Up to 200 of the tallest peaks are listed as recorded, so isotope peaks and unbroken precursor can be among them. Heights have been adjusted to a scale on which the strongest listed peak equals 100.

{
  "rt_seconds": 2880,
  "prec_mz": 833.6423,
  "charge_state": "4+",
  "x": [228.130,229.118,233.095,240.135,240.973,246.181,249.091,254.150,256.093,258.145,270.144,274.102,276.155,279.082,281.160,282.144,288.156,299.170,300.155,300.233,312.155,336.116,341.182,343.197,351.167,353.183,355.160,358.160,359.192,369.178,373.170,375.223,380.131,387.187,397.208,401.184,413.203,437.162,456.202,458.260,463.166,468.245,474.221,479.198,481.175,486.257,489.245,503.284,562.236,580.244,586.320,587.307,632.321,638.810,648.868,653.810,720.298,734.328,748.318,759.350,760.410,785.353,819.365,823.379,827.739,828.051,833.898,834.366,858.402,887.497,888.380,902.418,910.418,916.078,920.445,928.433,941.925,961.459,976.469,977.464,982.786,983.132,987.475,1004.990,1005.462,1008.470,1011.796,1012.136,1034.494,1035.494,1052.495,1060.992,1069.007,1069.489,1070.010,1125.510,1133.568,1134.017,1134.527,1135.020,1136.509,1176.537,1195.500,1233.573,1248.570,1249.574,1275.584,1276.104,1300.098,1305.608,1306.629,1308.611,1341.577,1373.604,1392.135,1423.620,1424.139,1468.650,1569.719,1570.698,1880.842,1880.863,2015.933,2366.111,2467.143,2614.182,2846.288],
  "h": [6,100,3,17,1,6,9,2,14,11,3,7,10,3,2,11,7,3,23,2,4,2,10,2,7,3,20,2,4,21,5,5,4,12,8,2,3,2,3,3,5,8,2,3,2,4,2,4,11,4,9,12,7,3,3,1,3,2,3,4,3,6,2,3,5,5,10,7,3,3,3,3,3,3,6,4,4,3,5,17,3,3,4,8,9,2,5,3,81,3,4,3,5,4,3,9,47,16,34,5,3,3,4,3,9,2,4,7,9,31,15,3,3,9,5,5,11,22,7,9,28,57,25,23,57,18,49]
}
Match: IDASVTMM(ox)TVEEKPDVTYGDVGGC(cam)KEQVEK, probability 0.65; IDASVTM(ox)MTVEEKPDVTYGDVGGC(cam)KEQVEK, probability 0.30
Positional isomers that this scan does not fully resolve.
Protein match: 26S proteasome regulatory subunit 7 homolog (SMACR_00604, A0A8S8ZNW1) | Observed mass: 3330.540 Da
Peak labels (first sequence): b2 = 229.12, TM internal = 233.10, M(ox)T internal = 249.09, DAS-H2O internal = 256.09, y2-H2O = 258.15, SVT-H2O internal = 270.14, DAS internal = 274.10, y2 = 276.16, MM(ox) internal = 279.08, b3-H2O = 282.14, SVT internal = 288.16, b3 = 300.16, PDV internal = 312.16, YGD internal = 336.12, KPD internal = 341.18, VEE internal = 358.16, a4 = 359.19, b4-H2O = 369.18, DASV internal = 373.17, y3 = 375.22, TMM(ox) internal = 380.13, b4 = 387.19, PDVT internal = 413.20, a5 = 458.26, b5-H2O = 468.25, VTMM(ox) internal = 479.20, TMM(ox)T internal = 481.18, b5 = 486.26, y8^2 = 489.25, y4 = 503.28, b6 = 587.31, y5 = 632.32, y6 = 760.41, y14^2 = 785.35, b15-H2O^2 = 823.38, y7 = 920.45, y8 = 977.46, y18^2 = 1004.99, b18-NH3^2 = 1005.46, y9 = 1034.49, y9 13C = 1035.49, y19-NH3^2 = 1060.99, y19^2 = 1069.49, y20-NH3^2 = 1125.51, y10 = 1133.57, y20^2 = 1134.02, y20^2 13C = 1134.53, y20^2 13C2 = 1135.02, b11-H2O = 1176.54, y11 = 1248.57, y11 13C = 1249.57, y12 = 1305.61, y25^2 = 1423.62, y13 = 1468.65, y14 = 1569.72, y17 = 1880.86, y21 = 2366.11, y22 = 2467.14, y23 = 2614.18, y25 = 2846.29

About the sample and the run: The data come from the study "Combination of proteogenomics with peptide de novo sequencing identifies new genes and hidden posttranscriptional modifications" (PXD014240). The analysed material came from Sordaria macrospora. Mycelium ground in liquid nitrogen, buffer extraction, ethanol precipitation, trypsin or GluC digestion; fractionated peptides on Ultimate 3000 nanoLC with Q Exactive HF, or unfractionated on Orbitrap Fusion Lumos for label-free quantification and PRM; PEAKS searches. Experimental condition: strain: R19027 (wild type); genotype: wild type; genome: PRJNA391581; material: mycelium; time: 7 days; medium: BMM liquid medium; method: trypsin digestion, pH 8. The peptides result from digestion with trypsin.